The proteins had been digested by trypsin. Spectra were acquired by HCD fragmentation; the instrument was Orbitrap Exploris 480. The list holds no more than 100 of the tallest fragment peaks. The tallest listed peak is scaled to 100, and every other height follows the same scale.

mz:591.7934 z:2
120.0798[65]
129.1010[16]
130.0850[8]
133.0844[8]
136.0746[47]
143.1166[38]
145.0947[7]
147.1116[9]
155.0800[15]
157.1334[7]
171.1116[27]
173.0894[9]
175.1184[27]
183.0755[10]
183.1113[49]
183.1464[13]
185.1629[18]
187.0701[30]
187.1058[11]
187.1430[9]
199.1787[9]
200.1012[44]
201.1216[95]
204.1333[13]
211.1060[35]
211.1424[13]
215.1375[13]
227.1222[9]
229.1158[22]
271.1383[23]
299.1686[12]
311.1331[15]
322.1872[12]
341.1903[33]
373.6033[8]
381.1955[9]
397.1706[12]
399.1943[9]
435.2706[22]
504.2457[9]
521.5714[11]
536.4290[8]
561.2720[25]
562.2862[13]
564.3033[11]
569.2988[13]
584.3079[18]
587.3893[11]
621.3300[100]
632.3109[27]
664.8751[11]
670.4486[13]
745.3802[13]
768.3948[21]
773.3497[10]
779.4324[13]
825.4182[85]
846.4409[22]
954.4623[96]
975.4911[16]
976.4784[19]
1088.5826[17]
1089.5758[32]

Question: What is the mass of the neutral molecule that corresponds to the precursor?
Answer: 1181.572 Da, i.e. (m/z − 1.00728) × 2.

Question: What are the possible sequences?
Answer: EVEGFGELFR (prob. 99%)

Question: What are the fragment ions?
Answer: y5+ (621.3300), y8+ (954.4623), a2+ (201.1216), y7+ (825.4182), imm(F) (120.0798), b2-H2O+ (211.1060), int. EG (187.0701), y1+ (175.1184), b2+ (229.1158), y3+ (435.2706), y6+ (768.3948), y2+ (322.1872), b4-H2O+ (397.1706), y4+ (564.3033)